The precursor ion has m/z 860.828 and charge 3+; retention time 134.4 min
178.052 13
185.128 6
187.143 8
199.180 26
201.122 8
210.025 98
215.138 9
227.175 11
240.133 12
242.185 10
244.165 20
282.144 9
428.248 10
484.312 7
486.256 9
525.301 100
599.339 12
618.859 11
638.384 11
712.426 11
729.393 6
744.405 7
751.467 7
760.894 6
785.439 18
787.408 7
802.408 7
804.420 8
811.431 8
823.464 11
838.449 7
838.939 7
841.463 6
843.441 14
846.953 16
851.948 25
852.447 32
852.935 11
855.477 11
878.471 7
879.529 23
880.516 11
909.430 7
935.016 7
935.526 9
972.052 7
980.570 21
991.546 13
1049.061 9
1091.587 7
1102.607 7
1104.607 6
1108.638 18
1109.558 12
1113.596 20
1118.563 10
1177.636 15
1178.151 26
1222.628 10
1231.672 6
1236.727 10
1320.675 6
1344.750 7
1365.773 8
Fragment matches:
m/z 244.17: y2
m/z 428.25: y4
m/z 525.30: y5
m/z 638.38: y6
m/z 751.47: y7
m/z 879.53: y9
m/z 980.57: y10
m/z 1108.64: y11
m/z 1236.73: y12
m/z 618.86: y12(2+)
m/z 1365.77: y13
m/z 878.47: y16(2+)
m/z 935.02: y17(2+)
m/z 1113.60: y20(2+)
m/z 1177.64: y21(2+)
m/z 785.44: y21(3+)
m/z 227.18: b2
m/z 484.31: b4
m/z 599.34: b5
m/z 712.43: b6
m/z 1102.61: b9
m/z 1344.75: b11
m/z 972.05: b17(2+)
m/z 1104.61: y20-H2O(2+)
m/z 199.18: a2
m/z 185.13: internal AI
m/z 242.19: internal LK
m/z 282.14: internal PPS
m/z 486.26: internal LKED
Proposed peptide: ILKEDILNYLEKQTGAILPPSPK (0.99)
Monoisotopic mass: 2579.4574 Da | Explained intensity: 48% | Bond coverage: 17 of 22 | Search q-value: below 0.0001 | Protein's organism: Homo sapiens | Observed mass: 2579.462 Da | Order taken from the database: N8-Y9, G15-A16, P20-S21, P22-K23

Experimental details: Organisms in this study: Homo sapiens and Mus musculus. Proteolytic enzyme: trypsin. These spectra were measured on Q Exactive.